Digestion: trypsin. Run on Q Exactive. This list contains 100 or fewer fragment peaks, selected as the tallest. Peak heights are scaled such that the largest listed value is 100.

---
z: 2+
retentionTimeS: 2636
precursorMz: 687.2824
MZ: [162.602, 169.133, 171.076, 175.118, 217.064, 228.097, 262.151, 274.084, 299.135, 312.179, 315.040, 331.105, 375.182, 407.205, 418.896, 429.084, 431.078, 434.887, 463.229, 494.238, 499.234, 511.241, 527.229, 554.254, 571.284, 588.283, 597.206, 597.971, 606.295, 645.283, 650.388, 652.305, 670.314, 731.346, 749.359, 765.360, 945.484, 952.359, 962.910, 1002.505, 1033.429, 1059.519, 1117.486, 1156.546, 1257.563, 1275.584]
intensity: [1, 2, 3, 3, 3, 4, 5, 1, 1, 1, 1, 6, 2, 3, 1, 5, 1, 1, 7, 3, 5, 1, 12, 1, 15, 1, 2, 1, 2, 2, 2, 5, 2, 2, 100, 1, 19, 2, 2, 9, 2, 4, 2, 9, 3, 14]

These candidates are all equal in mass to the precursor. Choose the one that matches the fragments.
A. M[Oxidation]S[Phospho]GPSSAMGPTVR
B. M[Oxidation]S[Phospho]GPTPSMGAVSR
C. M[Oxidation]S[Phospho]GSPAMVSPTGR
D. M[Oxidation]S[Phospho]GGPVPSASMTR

Final answer: D, M[Oxidation]S[Phospho]GGPVPSASMTR. The counts of b and y ions that match are 4 for A, 5 for B, 4 for C and 11 for D.

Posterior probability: 99%
Peaks accounted for: y1 (175.118), b2-H3PO4 (217.064), b3-H3PO4 (274.084), b2 (315.040), b4-H3PO4 (331.105), y7++ (375.182), y3 (407.205), b4 (429.084), y4 (494.238), b6-H3PO4 (527.229), y6 (652.305), y7-H2O (731.346), y7 (749.359), y9 (945.484), y10 (1002.505), y11 (1059.519)